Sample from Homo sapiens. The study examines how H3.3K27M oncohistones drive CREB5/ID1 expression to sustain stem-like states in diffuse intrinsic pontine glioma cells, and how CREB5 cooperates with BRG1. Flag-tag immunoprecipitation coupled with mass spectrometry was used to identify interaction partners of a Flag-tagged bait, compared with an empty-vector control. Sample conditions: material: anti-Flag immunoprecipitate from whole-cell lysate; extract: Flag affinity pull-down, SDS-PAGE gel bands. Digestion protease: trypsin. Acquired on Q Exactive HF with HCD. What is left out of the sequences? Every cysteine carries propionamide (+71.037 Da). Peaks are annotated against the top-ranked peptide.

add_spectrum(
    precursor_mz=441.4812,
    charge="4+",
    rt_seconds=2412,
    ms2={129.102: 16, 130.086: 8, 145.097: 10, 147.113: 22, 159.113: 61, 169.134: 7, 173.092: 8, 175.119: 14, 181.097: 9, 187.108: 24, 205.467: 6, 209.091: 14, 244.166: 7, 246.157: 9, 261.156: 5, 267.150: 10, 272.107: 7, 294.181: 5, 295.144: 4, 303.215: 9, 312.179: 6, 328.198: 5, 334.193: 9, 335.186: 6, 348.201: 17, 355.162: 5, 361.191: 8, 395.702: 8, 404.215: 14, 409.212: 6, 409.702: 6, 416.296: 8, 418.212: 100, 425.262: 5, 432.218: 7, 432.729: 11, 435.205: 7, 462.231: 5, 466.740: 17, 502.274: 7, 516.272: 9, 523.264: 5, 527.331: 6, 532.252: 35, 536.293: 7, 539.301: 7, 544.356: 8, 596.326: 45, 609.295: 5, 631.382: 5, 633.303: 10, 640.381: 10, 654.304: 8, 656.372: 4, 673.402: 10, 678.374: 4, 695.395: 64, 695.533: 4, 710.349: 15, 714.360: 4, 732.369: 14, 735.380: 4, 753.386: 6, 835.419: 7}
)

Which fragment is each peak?
m/z 129.102: y1-H2O
m/z 130.086: y1-NH3
m/z 147.113: y1
m/z 261.156: y2
m/z 361.191: b6++
m/z 409.212: b7-H2O++
m/z 409.702: b7-NH3++
m/z 418.212: b7++
m/z 435.205: y3
m/z 466.740: b8++
m/z 516.272: b9++
m/z 532.252: y4
m/z 536.293: b4
m/z 633.303: y5
m/z 714.360: y6-H2O
m/z 732.369: y6
m/z 835.419: b7

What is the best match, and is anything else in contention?
RELHGQNPVVTPCNK (very strong)

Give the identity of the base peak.
For m/z 418.212, the assignment is b7++: the first 7 residues (RELHGQN), charge 2+.

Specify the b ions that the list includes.
b4, b6, b7, b8 and b9.

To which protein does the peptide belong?
Cleavage and polyadenylation specificity factor subunit 6 (CPSF6, Q16630), residues 147 to 161.